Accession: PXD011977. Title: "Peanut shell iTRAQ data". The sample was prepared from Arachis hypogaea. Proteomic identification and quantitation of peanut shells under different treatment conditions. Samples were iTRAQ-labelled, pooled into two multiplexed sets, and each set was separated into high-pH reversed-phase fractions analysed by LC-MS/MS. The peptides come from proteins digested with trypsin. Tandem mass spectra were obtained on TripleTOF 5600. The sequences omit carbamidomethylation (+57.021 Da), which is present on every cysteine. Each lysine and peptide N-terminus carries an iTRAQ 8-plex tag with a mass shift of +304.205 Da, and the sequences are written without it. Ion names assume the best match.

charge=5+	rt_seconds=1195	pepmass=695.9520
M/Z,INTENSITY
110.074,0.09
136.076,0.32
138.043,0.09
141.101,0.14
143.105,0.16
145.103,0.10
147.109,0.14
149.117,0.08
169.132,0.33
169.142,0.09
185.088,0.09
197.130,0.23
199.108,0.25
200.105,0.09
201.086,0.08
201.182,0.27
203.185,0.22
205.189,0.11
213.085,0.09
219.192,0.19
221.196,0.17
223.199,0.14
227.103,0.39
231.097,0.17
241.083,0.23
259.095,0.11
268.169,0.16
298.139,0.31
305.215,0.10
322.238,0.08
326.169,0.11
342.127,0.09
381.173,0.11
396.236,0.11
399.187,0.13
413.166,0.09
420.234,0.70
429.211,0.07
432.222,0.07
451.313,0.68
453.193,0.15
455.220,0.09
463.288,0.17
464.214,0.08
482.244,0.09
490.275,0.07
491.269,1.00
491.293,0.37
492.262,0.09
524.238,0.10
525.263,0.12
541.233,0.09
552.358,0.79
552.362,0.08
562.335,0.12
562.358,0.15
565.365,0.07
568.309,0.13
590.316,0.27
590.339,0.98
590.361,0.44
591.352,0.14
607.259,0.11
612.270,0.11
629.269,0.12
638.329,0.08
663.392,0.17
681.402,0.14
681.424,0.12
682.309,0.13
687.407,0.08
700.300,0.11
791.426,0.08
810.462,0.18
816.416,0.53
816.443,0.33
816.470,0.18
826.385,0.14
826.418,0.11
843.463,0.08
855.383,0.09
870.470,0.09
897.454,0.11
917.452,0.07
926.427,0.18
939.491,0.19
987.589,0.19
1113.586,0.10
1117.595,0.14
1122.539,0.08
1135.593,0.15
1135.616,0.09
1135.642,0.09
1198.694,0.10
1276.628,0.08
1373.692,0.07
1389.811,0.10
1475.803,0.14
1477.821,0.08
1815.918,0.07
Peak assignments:
m/z 451.31: y1 +K
m/z 552.36: y2 +T
m/z 681.40: y3 +E
m/z 810.46: y4 +E
m/z 939.49: y5 +E
m/z 1135.62: y7 +PV
m/z 568.31: y7++
m/z 420.23: b1 +D
m/z 491.27: b2 +A
m/z 590.34: b3 +V
m/z 687.41: b4 +P
m/z 816.44: b5 +E
m/z 1113.59: b8 +PEA
m/z 268.17: y2-NH3++
m/z 663.39: y3-H2O
m/z 1117.60: y7-H2O
m/z 463.29: a2
m/z 562.36: a3
m/z 298.14: int. PEA
m/z 326.17: int. VPE
m/z 399.19: int. PEAT
m/z 453.19: int. PEPE
m/z 525.26: int. PVAQE
Matches:
1. DAVPEPEATTEAPVAQETEAPVEEETK - probable
Elemental formula: C135[13C]14H239N35[15N]2O57; Bonds covered: 12 of 26; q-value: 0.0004; Precursor neutral mass: 3474.724 Da; Order not fixed by the main ion series: P6-A8, T9-A20, P21-V22